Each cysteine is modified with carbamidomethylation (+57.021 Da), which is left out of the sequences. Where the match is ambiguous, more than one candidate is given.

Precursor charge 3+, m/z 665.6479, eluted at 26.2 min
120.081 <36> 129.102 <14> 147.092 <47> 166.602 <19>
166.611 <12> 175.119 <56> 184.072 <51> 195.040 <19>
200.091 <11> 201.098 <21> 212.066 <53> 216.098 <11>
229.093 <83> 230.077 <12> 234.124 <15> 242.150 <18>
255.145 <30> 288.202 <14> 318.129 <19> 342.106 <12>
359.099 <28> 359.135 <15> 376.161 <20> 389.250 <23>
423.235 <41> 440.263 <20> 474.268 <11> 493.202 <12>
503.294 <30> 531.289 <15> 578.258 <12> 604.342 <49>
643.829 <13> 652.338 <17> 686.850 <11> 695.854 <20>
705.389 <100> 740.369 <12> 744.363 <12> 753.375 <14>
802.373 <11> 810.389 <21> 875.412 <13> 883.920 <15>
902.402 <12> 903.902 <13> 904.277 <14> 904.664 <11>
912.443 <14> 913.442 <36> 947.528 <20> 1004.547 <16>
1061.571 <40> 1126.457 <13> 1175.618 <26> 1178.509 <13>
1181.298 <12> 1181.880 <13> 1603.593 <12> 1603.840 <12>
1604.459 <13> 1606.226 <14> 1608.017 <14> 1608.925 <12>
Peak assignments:
120.081: imm(F)
175.119: y1+
201.098: a2+
212.066: b2-NH3+
216.098: int. TN
229.093: b2+
230.077: int. DN
288.202: y2+
359.135: b3-NH3+
376.161: b3+
389.250: y3+
474.268: y7++
503.294: y4+
531.289: y9++
604.342: y5+
643.829: y12-NH3++
652.338: y12++
686.850: y13-H2O++
695.854: y13++
705.389: y6+
744.363: y14-NH3++
810.389: y15++
875.412: y16-NH3++
883.920: y16++
902.402: b17-NH3++
947.528: y7+
1004.547: y8+
1061.571: y9+
1175.618: y10+
Putative peptide: NNFDNSGANGGK[GG]TTNTIR
Assignment confidence: 0.99
Runners-up: none found
Elemental formula: C79H127N29O32
Precursor mass error: +0.8 ppm
Bond coverage: 14 of 17
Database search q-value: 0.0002
Protein's organism: Phaffia rhodozyma
Stretches of unproven order: D4-N5, G7-A8

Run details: Species of origin: Phaffia rhodozyma. Experimental condition: strain: CBS 6938; genotype: wild type; material: cells; time: 12 h culture; extract: K-ε-GG ubiquitin remnant peptide enrichment. Digestion of the proteins employed trypsin. Instrument and fragmentation method: Q Exactive HF-X, HCD.